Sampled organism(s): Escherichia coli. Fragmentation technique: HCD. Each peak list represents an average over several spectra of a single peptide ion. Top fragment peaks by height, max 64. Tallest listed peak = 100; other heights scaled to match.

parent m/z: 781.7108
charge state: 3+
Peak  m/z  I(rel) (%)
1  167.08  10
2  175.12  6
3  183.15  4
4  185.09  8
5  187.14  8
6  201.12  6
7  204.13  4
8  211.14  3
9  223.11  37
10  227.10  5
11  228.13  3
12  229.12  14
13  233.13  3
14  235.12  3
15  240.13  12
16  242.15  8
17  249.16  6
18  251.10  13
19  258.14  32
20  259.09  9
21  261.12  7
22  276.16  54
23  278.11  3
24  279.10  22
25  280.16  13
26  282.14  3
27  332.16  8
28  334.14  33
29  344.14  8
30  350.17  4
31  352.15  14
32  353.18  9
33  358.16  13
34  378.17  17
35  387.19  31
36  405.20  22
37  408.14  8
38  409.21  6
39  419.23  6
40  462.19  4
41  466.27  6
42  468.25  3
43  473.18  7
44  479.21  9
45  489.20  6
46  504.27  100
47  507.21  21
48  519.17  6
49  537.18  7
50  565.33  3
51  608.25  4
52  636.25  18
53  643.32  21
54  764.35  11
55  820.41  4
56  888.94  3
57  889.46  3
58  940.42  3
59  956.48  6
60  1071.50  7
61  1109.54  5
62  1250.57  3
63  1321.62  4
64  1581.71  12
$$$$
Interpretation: SYTLPSLPYAY[Oxidation]DALEPHFDK
Confidence in the match: highly likely, 90%
Elemental formula: C110H155N23O34 | Calculated mass: 2342.1107 Da | Protein: Superoxide dismutase [Mn] (sodA, P00448) | Order not fixed by the main ion series: S1-Y2, L4-L7, P8-Y9, A13-E15, P16-H17, F18-K20
Peak annotations: 223.11 -> a2, 251.10 -> b2, 332.16 -> int PYA, 334.14 -> b3-H2O, 352.15 -> b3, 378.17 -> y6-NH3^2, 409.21 -> y3, 479.21 -> int Y[Oxidation]DAL, 643.32 -> y5, 956.48 -> y8, 1071.50 -> y9, 1250.57 -> y10, 1321.62 -> y11, 1581.71 -> y13